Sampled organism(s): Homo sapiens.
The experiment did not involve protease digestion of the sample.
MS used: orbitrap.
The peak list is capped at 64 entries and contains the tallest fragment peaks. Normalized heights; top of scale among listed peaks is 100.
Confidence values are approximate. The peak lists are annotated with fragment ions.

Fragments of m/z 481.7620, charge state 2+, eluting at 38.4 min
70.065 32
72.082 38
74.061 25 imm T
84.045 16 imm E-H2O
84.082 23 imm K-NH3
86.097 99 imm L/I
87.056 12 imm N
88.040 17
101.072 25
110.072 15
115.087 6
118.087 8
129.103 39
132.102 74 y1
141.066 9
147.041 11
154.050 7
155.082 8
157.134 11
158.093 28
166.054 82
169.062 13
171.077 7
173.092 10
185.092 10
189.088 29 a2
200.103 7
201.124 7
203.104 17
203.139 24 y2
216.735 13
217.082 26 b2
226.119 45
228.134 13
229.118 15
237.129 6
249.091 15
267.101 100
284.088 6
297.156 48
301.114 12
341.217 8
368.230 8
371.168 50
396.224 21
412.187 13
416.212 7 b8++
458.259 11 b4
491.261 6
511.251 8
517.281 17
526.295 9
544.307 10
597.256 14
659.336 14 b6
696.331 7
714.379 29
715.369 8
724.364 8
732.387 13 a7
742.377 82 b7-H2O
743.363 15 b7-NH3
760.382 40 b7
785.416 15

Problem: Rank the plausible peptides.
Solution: SEKISNTAI
Certainty: 99%

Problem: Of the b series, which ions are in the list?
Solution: b2, b4, b6, b7 and b8.

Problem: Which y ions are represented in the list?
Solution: y1 and y2.